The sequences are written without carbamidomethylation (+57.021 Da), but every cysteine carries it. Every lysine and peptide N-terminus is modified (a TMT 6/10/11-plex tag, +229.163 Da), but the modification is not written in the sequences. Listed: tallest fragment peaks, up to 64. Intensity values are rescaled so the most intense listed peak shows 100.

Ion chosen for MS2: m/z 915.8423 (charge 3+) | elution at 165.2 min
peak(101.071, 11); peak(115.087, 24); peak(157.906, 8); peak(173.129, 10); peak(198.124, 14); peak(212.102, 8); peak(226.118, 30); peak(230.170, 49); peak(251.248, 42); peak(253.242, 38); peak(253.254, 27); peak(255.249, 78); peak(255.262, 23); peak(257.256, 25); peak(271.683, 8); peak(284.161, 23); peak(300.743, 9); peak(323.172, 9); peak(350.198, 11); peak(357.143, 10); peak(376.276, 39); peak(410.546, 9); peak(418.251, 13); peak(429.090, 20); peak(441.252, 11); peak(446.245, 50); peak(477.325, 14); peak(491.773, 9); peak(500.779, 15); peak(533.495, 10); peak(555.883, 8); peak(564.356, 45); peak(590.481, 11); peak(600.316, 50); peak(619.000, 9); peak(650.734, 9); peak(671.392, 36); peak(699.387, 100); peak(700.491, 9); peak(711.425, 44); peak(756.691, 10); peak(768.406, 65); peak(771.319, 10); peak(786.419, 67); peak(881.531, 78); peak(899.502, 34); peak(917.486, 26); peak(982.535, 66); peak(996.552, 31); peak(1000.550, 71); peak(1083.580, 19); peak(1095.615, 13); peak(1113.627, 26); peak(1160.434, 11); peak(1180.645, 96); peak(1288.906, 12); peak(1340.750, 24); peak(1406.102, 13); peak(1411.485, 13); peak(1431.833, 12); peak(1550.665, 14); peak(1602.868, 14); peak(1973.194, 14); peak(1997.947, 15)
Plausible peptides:
#1 SEPGVSLTLINPQPSN(deam)GLFSTK - almost certain, 99%
Monoisotopic mass: 2744.5002 Da; Mass error: +1.8 ppm; Backbone bonds with an ion: 16 of 21; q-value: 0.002; Organism: Cyprinodon variegatus; Neutral mass: 2744.505 Da; Stretches of unproven order: S1-E2, P3-G4, I10-N11, P12-Q13, G17-L18
Labelled peaks: 376.276 = y1+, 477.325 = y2+, 564.356 = y3+, 711.425 = y4+, 881.531 = y6+, 996.552 = y7+, 1083.580 = y8+, 1180.645 = y9+, 446.245 = b2+, 600.316 = b4+, 699.387 = b5+, 786.419 = b6+, 899.502 = b7+, 1000.550 = b8+, 1113.627 = b9+, 1340.750 = b11+, 768.406 = b6-H2O+, 982.535 = b8-H2O+, 1095.615 = b9-H2O+, 418.251 = a2+, 671.392 = a5+, 198.124 = int(PQ-CO), 212.102 = int(NP), 226.118 = int(PQ), 323.172 = int(PQP), 357.143 = int(PSN(deam)G), 101.071 = imm Q, 230.170 = intact tag

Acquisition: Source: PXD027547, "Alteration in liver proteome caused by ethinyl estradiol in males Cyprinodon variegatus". Source organism: Cyprinodon variegatus. Liver proteins extracted in urea/thiourea/CHAPS by sonication, acetone precipitated, trypsin digested, TMT10-plex labelled, pooled, high-pH reversed-phase fractionated into 8 fractions; nanoLC (EASY-nLC) ESI-MS/MS on LTQ Orbitrap Elite. Experimental condition: run type: fraction series; material: liver; sex: male; TMT mix: 5 ethinyl estradiol 100 ng/L pools and 5 solvent control (DMSO) pools; time: 7 days exposure. Proteins were proteolysed with trypsin. The mass spectrometer was LTQ Orbitrap Elite.